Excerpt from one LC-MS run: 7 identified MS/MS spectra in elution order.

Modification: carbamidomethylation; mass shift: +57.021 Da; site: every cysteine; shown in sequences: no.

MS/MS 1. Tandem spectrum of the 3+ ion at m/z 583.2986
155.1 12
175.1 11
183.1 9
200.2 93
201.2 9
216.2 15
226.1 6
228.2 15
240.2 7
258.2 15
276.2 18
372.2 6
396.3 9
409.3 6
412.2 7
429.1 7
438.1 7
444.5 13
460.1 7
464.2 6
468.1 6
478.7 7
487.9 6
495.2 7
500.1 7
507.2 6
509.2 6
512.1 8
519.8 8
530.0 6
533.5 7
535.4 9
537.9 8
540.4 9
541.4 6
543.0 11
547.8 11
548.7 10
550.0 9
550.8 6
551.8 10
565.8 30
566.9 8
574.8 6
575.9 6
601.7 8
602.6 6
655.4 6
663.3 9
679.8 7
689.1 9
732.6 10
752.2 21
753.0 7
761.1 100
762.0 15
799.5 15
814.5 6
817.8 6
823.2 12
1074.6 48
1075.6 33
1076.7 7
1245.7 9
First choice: NIGSSSKPGEKKGSDEK
Reliability: firm
Other contenders: none found
Mods: none
Cleavages seen: 10 of 16
Fragment ions:
155.1 12 n/a
175.1 11 n/a
183.1 9 n/a
200.2 93 a2+
201.2 9 n/a
216.2 15 n/a
226.1 6 n/a
228.2 15 b2+
240.2 7 n/a
258.2 15 y2-H2O+
276.2 18 y2+
372.2 6 b4+
396.3 9 y7++
409.3 6 n/a
412.2 7 n/a
429.1 7 n/a
438.1 7 n/a
444.5 13 n/a
460.1 7 y4-H2O+
464.2 6 n/a
468.1 6 n/a
478.7 7 n/a
487.9 6 n/a
495.2 7 n/a
500.1 7 n/a
507.2 6 n/a
509.2 6 n/a
512.1 8 n/a
519.8 8 n/a
530.0 6 n/a
533.5 7 n/a
535.4 9 y5+
537.9 8 y10++
540.4 9 n/a
541.4 6 n/a
543.0 11 n/a
547.8 11 n/a
548.7 10 n/a
550.0 9 n/a
550.8 6 n/a
551.8 10 n/a
565.8 30 n/a
566.9 8 n/a
574.8 6 n/a
575.9 6 n/a
601.7 8 y11++
602.6 6 n/a
655.4 6 n/a
663.3 9 y6+
679.8 7 n/a
689.1 9 y13++
732.6 10 y14++
752.2 21 n/a
753.0 7 n/a
761.1 100 y15++
762.0 15 n/a
799.5 15 n/a
814.5 6 n/a
817.8 6 y16++
823.2 12 n/a
1074.6 48 y10+
1075.6 33 y10+ M+1
1076.7 7 n/a
1245.7 9 n/a

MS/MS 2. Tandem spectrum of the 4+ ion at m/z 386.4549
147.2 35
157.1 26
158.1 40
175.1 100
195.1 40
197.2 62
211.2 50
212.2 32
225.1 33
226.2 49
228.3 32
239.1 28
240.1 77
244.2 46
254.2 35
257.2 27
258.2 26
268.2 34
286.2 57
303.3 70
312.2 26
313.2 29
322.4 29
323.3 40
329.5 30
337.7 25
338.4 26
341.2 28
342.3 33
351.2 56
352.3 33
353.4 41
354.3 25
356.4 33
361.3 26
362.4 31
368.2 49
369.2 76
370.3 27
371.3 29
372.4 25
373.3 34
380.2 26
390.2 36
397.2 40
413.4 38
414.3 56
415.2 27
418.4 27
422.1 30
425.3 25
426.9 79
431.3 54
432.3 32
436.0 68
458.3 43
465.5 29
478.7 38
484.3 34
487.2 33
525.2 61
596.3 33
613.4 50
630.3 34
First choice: ARQQEKELEQQR
Reliability: firm
Other contenders: none found
Mods: none
Cleavages seen: 9 of 11
Fragment ions:
147.2 35 n/a
157.1 26 n/a
158.1 40 n/a
175.1 100 y1+
195.1 40 n/a
197.2 62 n/a
211.2 50 n/a
212.2 32 n/a
225.1 33 n/a
226.2 49 n/a
228.3 32 b2+
239.1 28 n/a
240.1 77 n/a
244.2 46 n/a
254.2 35 n/a
257.2 27 n/a
258.2 26 n/a
268.2 34 n/a
286.2 57 n/a
303.3 70 y2+
312.2 26 n/a
313.2 29 n/a
322.4 29 n/a
323.3 40 n/a
329.5 30 n/a
337.7 25 n/a
338.4 26 n/a
341.2 28 n/a
342.3 33 n/a
351.2 56 n/a
352.3 33 n/a
353.4 41 n/a
354.3 25 n/a
356.4 33 b3+
361.3 26 n/a
362.4 31 n/a
368.2 49 n/a
369.2 76 n/a
370.3 27 n/a
371.3 29 b6++
372.4 25 n/a
373.3 34 n/a
380.2 26 n/a
390.2 36 n/a
397.2 40 n/a
413.4 38 n/a
414.3 56 n/a
415.2 27 n/a
418.4 27 n/a
422.1 30 n/a
425.3 25 n/a
426.9 79 n/a
431.3 54 y3+
432.3 32 n/a
436.0 68 b7++
458.3 43 n/a
465.5 29 n/a
478.7 38 n/a
484.3 34 b4+
487.2 33 n/a
525.2 61 n/a
596.3 33 n/a
613.4 50 b5+
630.3 34 n/a

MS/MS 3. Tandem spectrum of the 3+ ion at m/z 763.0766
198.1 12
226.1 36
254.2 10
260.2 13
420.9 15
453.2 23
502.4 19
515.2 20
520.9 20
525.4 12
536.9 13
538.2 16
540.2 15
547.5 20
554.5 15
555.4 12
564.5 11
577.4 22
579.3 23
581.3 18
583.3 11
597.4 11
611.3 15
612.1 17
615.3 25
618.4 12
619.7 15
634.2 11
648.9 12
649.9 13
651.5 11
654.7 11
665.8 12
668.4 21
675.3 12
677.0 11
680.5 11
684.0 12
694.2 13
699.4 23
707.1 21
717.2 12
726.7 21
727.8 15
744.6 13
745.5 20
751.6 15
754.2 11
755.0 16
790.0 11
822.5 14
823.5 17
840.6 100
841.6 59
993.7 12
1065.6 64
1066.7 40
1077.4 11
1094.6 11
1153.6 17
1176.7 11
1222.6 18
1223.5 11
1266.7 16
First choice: GPVKASAGPGGGGTQPQPQLNQLK
Reliability: firm
Other contenders: none found
Mods: none
Cleavages seen: 13 of 23
Fragment ions:
198.1 12 n/a
226.1 36 a3+
254.2 10 b3+
260.2 13 y2+
420.9 15 y7++
453.2 23 b5+
502.4 19 y4+
515.2 20 n/a
520.9 20 n/a
525.4 12 n/a
536.9 13 n/a
538.2 16 n/a
540.2 15 b6+
547.5 20 n/a
554.5 15 n/a
555.4 12 n/a
564.5 11 n/a
577.4 22 n/a
579.3 23 n/a
581.3 18 n/a
583.3 11 n/a
597.4 11 y10++ or y5-H2O+
611.3 15 b7+
612.1 17 b15++
615.3 25 y5+
618.4 12 n/a
619.7 15 n/a
634.2 11 n/a
648.9 12 n/a
649.9 13 n/a
651.5 11 b16-H2O++ or b8-NH3+
654.7 11 n/a
665.8 12 n/a
668.4 21 b8+
675.3 12 n/a
677.0 11 n/a
680.5 11 n/a
684.0 12 n/a
694.2 13 n/a
699.4 23 n/a
707.1 21 n/a
717.2 12 n/a
726.7 21 n/a
727.8 15 n/a
744.6 13 n/a
745.5 20 n/a
751.6 15 n/a
754.2 11 n/a
755.0 16 n/a
790.0 11 n/a
822.5 14 b10+
823.5 17 y7-NH3+
840.6 100 y7+
841.6 59 y7+ M+1
993.7 12 b13+
1065.6 64 y9+
1066.7 40 y9+ M+1
1077.4 11 n/a
1094.6 11 b14+
1153.6 17 n/a
1176.7 11 y10-NH3+
1222.6 18 b15+
1223.5 11 b15+ M+1
1266.7 16 n/a

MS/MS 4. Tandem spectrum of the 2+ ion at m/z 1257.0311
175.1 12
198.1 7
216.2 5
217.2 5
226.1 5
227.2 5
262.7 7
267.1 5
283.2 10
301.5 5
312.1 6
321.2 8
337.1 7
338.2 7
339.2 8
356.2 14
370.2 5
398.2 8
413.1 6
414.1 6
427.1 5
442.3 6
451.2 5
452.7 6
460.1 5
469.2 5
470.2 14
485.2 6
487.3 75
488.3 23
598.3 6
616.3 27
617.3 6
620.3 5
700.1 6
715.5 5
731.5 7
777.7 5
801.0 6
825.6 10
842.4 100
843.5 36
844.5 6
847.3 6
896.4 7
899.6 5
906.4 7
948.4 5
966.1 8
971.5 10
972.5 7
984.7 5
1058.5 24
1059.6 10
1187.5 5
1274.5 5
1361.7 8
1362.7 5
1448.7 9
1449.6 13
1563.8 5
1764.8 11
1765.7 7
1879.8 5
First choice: GGTISAFDGGSDSSSESEPEEPQSR
Reliability: firm
Other contenders: none found
Mods: none
Cleavages seen: 11 of 24
Fragment ions:
175.1 12 y1+
198.1 7 b3-H2O+
216.2 5 b3+
217.2 5 n/a
226.1 5 n/a
227.2 5 n/a
262.7 7 n/a
267.1 5 n/a
283.2 10 n/a
301.5 5 n/a
312.1 6 n/a
321.2 8 n/a
337.1 7 n/a
338.2 7 n/a
339.2 8 n/a
356.2 14 n/a
370.2 5 n/a
398.2 8 b5-H2O+
413.1 6 n/a
414.1 6 n/a
427.1 5 n/a
442.3 6 n/a
451.2 5 n/a
452.7 6 n/a
460.1 5 n/a
469.2 5 n/a
470.2 14 y4-NH3+ or b6-NH3+
485.2 6 n/a
487.3 75 y4+ or b6+
488.3 23 n/a
598.3 6 y5-H2O+
616.3 27 y5+ or b7-H2O+
617.3 6 n/a
620.3 5 n/a
700.1 6 n/a
715.5 5 n/a
731.5 7 n/a
777.7 5 n/a
801.0 6 n/a
825.6 10 n/a
842.4 100 y7+
843.5 36 y7+ M+1
844.5 6 n/a
847.3 6 n/a
896.4 7 n/a
899.6 5 n/a
906.4 7 n/a
948.4 5 n/a
966.1 8 n/a
971.5 10 y8+
972.5 7 y8+ M+1
984.7 5 n/a
1058.5 24 y9+
1059.6 10 y9+ M+1
1187.5 5 y10+
1274.5 5 y11+
1361.7 8 y12+
1362.7 5 y12+ M+1
1448.7 9 y13+
1449.6 13 n/a
1563.8 5 y14+
1764.8 11 y17+
1765.7 7 y17+ M+1
1879.8 5 n/a

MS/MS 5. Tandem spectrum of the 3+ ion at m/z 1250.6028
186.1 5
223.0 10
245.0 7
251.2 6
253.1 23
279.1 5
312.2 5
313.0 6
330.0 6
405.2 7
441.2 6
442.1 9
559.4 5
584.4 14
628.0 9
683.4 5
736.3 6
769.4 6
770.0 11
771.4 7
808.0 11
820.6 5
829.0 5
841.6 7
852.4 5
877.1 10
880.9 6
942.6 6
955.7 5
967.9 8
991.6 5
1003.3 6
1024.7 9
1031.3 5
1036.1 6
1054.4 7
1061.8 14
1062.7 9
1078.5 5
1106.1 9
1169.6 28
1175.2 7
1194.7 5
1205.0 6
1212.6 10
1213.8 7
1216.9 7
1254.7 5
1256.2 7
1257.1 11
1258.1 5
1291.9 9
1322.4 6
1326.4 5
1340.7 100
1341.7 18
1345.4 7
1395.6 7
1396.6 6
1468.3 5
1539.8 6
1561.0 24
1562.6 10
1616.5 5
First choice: ANSTQEPSQQPASSGASPLSASEGPESPGSSRPAVAGLR
Reliability: good
Other contenders: none found
Mods: none
Cleavages seen: 9 of 38
Fragment ions:
186.1 5 b2+
223.0 10 n/a
245.0 7 a3+
251.2 6 n/a
253.1 23 n/a
279.1 5 n/a
312.2 5 n/a
313.0 6 n/a
330.0 6 n/a
405.2 7 n/a
441.2 6 n/a
442.1 9 n/a
559.4 5 n/a
584.4 14 y12++
628.0 9 y13++
683.4 5 y7+
736.3 6 n/a
769.4 6 y16++
770.0 11 n/a
771.4 7 n/a
808.0 11 n/a
820.6 5 n/a
829.0 5 n/a
841.6 7 n/a
852.4 5 n/a
877.1 10 n/a
880.9 6 n/a
942.6 6 n/a
955.7 5 n/a
967.9 8 n/a
991.6 5 n/a
1003.3 6 n/a
1024.7 9 n/a
1031.3 5 n/a
1036.1 6 n/a
1054.4 7 b10-NH3+
1061.8 14 y22++
1062.7 9 n/a
1078.5 5 n/a
1106.1 9 n/a
1169.6 28 n/a
1175.2 7 b25-H2O++
1194.7 5 n/a
1205.0 6 n/a
1212.6 10 y26++
1213.8 7 n/a
1216.9 7 n/a
1254.7 5 y13+
1256.2 7 y27++
1257.1 11 n/a
1258.1 5 n/a
1291.9 9 y28++ or b27++
1322.4 6 n/a
1326.4 5 n/a
1340.7 100 n/a
1341.7 18 n/a
1345.4 7 n/a
1395.6 7 n/a
1396.6 6 n/a
1468.3 5 y31++
1539.8 6 n/a
1561.0 24 n/a
1562.6 10 n/a
1616.5 5 n/a

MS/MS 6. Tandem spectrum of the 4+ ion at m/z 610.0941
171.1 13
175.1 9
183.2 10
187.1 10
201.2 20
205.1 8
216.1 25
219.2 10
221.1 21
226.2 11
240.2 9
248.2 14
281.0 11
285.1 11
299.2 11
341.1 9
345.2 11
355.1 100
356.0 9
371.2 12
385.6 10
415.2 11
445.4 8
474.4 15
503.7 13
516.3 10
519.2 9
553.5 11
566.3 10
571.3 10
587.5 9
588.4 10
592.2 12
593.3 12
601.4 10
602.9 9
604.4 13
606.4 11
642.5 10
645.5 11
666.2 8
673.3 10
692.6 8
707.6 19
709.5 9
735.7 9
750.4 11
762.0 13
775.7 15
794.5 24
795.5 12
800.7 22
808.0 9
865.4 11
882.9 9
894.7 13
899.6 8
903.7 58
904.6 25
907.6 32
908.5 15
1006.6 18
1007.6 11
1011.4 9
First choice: LGFVSKPSVSATEKVLSTSTGLTK
Reliability: firm
Other contenders: none found
Mods: none
Cleavages seen: 10 of 23
Fragment ions:
171.1 13 b2+
175.1 9 n/a
183.2 10 n/a
187.1 10 n/a
201.2 20 n/a
205.1 8 n/a
216.1 25 n/a
219.2 10 n/a
221.1 21 n/a
226.2 11 n/a
240.2 9 n/a
248.2 14 y2+
281.0 11 n/a
285.1 11 n/a
299.2 11 n/a
341.1 9 n/a
345.2 11 n/a
355.1 100 n/a
356.0 9 n/a
371.2 12 n/a
385.6 10 n/a
415.2 11 n/a
445.4 8 n/a
474.4 15 n/a
503.7 13 n/a
516.3 10 n/a
519.2 9 y5+
553.5 11 n/a
566.3 10 n/a
571.3 10 n/a
587.5 9 n/a
588.4 10 n/a
592.2 12 n/a
593.3 12 n/a
601.4 10 n/a
602.9 9 n/a
604.4 13 a6+
606.4 11 y6+
642.5 10 n/a
645.5 11 n/a
666.2 8 n/a
673.3 10 n/a
692.6 8 n/a
707.6 19 n/a
709.5 9 n/a
735.7 9 n/a
750.4 11 n/a
762.0 13 y15++
775.7 15 n/a
794.5 24 y8+
795.5 12 y8+ M+1
800.7 22 n/a
808.0 9 n/a
865.4 11 n/a
882.9 9 n/a
894.7 13 n/a
899.6 8 n/a
903.7 58 y18++
904.6 25 n/a
907.6 32 y9+
908.5 15 y9+ M+1
1006.6 18 y10+
1007.6 11 y10+ M+1
1011.4 9 y20++

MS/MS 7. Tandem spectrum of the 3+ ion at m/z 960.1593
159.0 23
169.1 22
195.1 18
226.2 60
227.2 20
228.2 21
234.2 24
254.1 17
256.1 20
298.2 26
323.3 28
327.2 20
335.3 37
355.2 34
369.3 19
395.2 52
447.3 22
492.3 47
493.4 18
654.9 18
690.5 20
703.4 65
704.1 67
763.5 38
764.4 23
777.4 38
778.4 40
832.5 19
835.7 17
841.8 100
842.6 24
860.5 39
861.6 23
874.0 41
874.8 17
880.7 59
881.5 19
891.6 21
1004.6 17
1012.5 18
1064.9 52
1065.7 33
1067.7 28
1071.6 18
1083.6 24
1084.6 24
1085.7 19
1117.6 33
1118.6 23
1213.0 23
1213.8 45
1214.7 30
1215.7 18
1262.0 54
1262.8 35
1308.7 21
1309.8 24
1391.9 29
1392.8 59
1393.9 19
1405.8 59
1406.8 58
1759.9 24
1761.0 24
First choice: SATPPPAEPASLPQEPPKAFSWASVTSK
Reliability: good
Other contenders: none found
Mods: none
Cleavages seen: 12 of 27
Fragment ions:
159.0 23 n/a
169.1 22 n/a
195.1 18 n/a
226.2 60 n/a
227.2 20 n/a
228.2 21 n/a
234.2 24 y2+
254.1 17 n/a
256.1 20 n/a
298.2 26 n/a
323.3 28 n/a
327.2 20 n/a
335.3 37 y3+
355.2 34 n/a
369.3 19 n/a
395.2 52 n/a
447.3 22 n/a
492.3 47 n/a
493.4 18 n/a
654.9 18 y12++
690.5 20 n/a
703.4 65 y13++
704.1 67 n/a
763.5 38 n/a
764.4 23 n/a
777.4 38 n/a
778.4 40 y7+
832.5 19 n/a
835.7 17 n/a
841.8 100 y24+++
842.6 24 n/a
860.5 39 n/a
861.6 23 n/a
874.0 41 y25+++
874.8 17 n/a
880.7 59 y16++
881.5 19 n/a
891.6 21 n/a
1004.6 17 n/a
1012.5 18 y9+
1064.9 52 y20++
1065.7 33 n/a
1067.7 28 n/a
1071.6 18 n/a
1083.6 24 y10+
1084.6 24 n/a
1085.7 19 n/a
1117.6 33 n/a
1118.6 23 n/a
1213.0 23 y23++
1213.8 45 n/a
1214.7 30 n/a
1215.7 18 n/a
1262.0 54 y24++
1262.8 35 n/a
1308.7 21 y12+
1309.8 24 n/a
1391.9 29 n/a
1392.8 59 n/a
1393.9 19 n/a
1405.8 59 y13+
1406.8 58 y13+ M+1
1759.9 24 y16+
1761.0 24 y16+ M+1

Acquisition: Origin (species): Mus musculus. The study asks how the C-terminal domain of the transcriptional coactivator PGC-1α binds RNA and assembles protein complexes in muscle cells. Recombinant His-tagged PGC-1α CTD was used to pull down interacting proteins from C2C12 myotube nuclear extracts, with or without RNase treatment, against no-bait controls; TMT proteomics was also performed. The digest was prepared with trypsin. Low-resolution MS/MS; allow 0.5 m/z on fragment masses.